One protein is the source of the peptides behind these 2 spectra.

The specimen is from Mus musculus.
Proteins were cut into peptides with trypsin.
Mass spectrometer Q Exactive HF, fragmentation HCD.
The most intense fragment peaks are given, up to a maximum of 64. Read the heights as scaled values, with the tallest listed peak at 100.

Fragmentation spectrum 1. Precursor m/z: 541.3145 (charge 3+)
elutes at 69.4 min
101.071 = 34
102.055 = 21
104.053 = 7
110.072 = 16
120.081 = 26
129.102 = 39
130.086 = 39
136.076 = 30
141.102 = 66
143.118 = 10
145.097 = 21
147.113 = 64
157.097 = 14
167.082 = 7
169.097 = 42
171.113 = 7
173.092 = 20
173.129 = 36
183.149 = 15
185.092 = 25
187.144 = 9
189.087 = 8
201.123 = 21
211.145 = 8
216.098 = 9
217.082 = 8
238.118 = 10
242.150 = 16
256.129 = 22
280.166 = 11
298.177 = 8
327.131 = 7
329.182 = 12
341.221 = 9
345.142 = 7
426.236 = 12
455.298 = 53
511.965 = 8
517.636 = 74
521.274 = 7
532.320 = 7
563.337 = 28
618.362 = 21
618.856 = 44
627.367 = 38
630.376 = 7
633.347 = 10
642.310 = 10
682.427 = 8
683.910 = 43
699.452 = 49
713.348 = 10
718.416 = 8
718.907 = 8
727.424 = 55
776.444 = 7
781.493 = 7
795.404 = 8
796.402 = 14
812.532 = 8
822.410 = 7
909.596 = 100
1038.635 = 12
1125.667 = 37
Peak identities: 147.113 [y1 +K]; 699.452 [y6]; 812.532 [y7 +L]; 909.596 [y8 +P]; 455.298 [y8++]; 1038.635 [y9 +E]; 1125.667 [y10 +S]; 563.337 [y10++]; 627.367 [y11++ +Q]; 683.910 [y12++ +L]; 727.424 [y13++ +S]; 517.636 [y14+++ +P]; 169.097 [b2 +AP]; 256.129 [b3 +S]; 713.348 [b7]; 129.102 [y1-H2O]; 130.086 [y1-NH3]; 682.427 [y6-NH3]; 341.221 [y6-H2O++]; 618.362 [y11-H2O++]; 618.856 [y11-NH3++]; 718.416 [y13-H2O++]; 718.907 [y13-NH3++]; 238.118 [b3-H2O]; 141.102 [a2]; 157.097 [internal-PS-CO]; 167.082 [internal-PS-H2O]; 173.129 [internal-SL-CO]; 183.149 [internal-PL-CO]; 185.092 [internal-PS]; 189.087 [internal-SE-CO]; 201.123 [internal-SL]; 211.145 [internal-PL]; 216.098 [internal-QS]; 217.082 [internal-SE]; 242.150 [internal-LQ]; 280.166 [internal-PSL-H2O]; 298.177 [internal-PSL]; 327.131 [internal-QSE-H2O]; 329.182 [internal-SLQ]; 345.142 [internal-QSE]; 426.236 [internal-PSLQ]; 642.310 [internal-PSLQSE]; 101.071 [imm(Q)]; 102.055 [imm(E)]
Proposed sequence: APSLQSEPLPRLSVK
Match confidence: almost certain, 99%
Other possibilities: none

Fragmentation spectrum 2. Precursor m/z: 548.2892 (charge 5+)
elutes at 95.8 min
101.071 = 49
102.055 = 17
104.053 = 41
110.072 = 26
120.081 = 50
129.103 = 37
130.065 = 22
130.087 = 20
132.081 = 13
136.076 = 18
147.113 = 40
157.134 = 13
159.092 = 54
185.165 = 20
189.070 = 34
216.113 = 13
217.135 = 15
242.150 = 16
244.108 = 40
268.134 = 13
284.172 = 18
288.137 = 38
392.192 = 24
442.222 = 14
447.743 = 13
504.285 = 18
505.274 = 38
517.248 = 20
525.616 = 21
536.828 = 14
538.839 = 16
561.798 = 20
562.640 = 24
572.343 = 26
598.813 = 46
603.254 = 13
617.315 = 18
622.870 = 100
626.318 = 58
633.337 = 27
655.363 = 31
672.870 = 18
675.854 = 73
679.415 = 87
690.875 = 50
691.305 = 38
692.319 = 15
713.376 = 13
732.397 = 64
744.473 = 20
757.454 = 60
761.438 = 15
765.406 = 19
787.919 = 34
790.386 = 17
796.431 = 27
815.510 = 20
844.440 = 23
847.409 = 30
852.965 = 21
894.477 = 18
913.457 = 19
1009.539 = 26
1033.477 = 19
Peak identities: 147.113 [y1 +K]; 894.477 [y7]; 447.743 [y7++]; 504.285 [y8++ +L]; 561.798 [y9++ +D]; 626.318 [y10++ +E]; 675.854 [y11++ +V]; 732.397 [y12++ +I]; 796.431 [y13++ +Q]; 852.965 [y14++ +I]; 790.386 [b7]; 847.409 [b8 +G]; 1033.477 [b9 +W]; 517.248 [b9++]; 129.103 [y1-H2O]; 130.087 [y1-NH3]; 617.315 [y10-H2O++]; 787.919 [y13-NH3++]; 913.457 [b16-H2O++]; 101.071 [imm(Q)]; 102.055 [imm(E)]; 110.072 [imm(H)]; 136.076 [imm(Y)]; 159.092 [imm(W)]
Proposed sequence: GYRDAQVGWIQIVEDLHERVPEK
Match confidence: almost certain, 99%
Other possibilities: none

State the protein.
Rab3 GTPase-activating protein non-catalytic subunit (Rab3gap2, Q8BMG7).

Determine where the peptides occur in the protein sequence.
GYRDAQVGWIQIVEDLHERVPEK (422-444), APSLQSEPLPRLSVK (912-926).

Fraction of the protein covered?
Sequence coverage is 3% (38 of 1366 residues).